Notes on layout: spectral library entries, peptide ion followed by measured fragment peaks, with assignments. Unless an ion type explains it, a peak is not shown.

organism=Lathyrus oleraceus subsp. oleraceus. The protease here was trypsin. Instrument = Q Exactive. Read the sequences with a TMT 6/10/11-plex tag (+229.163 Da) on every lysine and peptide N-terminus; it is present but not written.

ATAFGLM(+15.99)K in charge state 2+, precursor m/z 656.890
```text
120.081,0.04 imm(F)
230.170,1.00 tag ion
273.212,0.35 a_1
301.207,0.34 b_1
374.260,0.11 a_2
376.276,0.29 y_1
384.244,0.04 b_2-H2O
402.255,0.37 b_2
445.297,0.12 a_3
455.282,0.04 b_3-H2O
459.313,0.28 y_2-CH4SO
473.292,0.47 b_3
572.397,0.07 y_3-CH4SO
592.365,0.30 a_4
620.360,0.29 b_4
629.418,0.31 y_4-CH4SO
677.382,0.50 b_5
762.471,0.24 a_6
776.486,0.21 y_5-CH4SO
790.465,0.28 b_6
847.528,0.11 y_6-CH4SO
873.504,0.09 b_7-CH4SO
948.572,0.19 y_7-CH4SO
1312.768,0.06 precursor
```
Estimated confidence: confident, 99%

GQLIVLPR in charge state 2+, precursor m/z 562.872
```text
112.087,0.07 imm(R-NH3)
158.092,0.08 y_1-NH3
175.119,0.24 y_1
230.170,0.44 tag ion
255.145,0.47 y_2-NH3
259.196,0.05 a_1
272.171,0.24 y_2
287.191,0.11 b_1
355.233,0.05 int(QLI)
368.230,0.06 y_3-NH3
387.255,0.13 a_2
415.250,0.47 b_2
484.323,0.07 y_4
500.338,0.16 a_3
528.334,1.00 b_3
597.408,0.06 y_5
613.423,0.16 a_4
641.418,0.94 b_4
710.490,0.07 y_6
712.491,0.06 a_5
740.487,0.62 b_5
838.554,0.04 y_7
853.568,0.08 b_6
1124.735,0.99 precursor
```
Estimated confidence: confident, 99%

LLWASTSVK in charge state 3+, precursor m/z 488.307
```text
159.092,0.35 imm(W)
161.092,0.05 int(ST-CO)
171.076,0.09 int(ST-H2O)
189.087,0.02 int(ST)
230.170,0.64 tag ion
315.259,0.21 a_1
343.254,0.70 b_1
359.249,0.03 y_1-NH3
376.275,0.88 y_1
428.344,0.12 a_2
456.338,1.00 b_2
475.344,0.36 y_2
544.366,0.03 y_3-H2O
562.376,0.35 y_3
614.423,0.19 a_3
642.417,0.49 b_3
663.424,0.05 y_4
685.460,0.02 a_4
713.453,0.16 b_4
750.457,0.03 y_5
782.476,0.07 b_5-H2O
```
Estimated confidence: confident, 99%

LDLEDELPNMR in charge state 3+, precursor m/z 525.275
```text
112.087,0.03 imm(R-NH3)
158.092,0.04 y_1-NH3
175.119,0.15 y_1
184.108,0.03 int(PN-CO)
212.103,0.16 int(PN)
217.082,0.04 int(ED-CO)
227.066,0.04 int(ED-H2O)
230.170,0.24 tag ion
245.077,0.09 int(ED)
259.131,0.05 y_4(2+)
289.133,0.05 y_2-NH3
306.159,0.10 y_2
315.259,0.07 a_1
343.143,0.05 int(PNM)
343.254,0.11 b_1
403.176,0.07 y_3-NH3
420.202,0.12 y_3
458.281,1.00 b_2
500.228,0.13 y_4-NH3
517.255,0.94 y_4
543.370,0.08 a_3
571.365,0.30 b_3
630.336,0.07 y_5
672.412,0.07 a_4
700.408,0.19 b_4
815.435,0.68 b_5
916.484,0.12 a_6
944.479,0.13 b_6
```
Estimated confidence: confident, 99%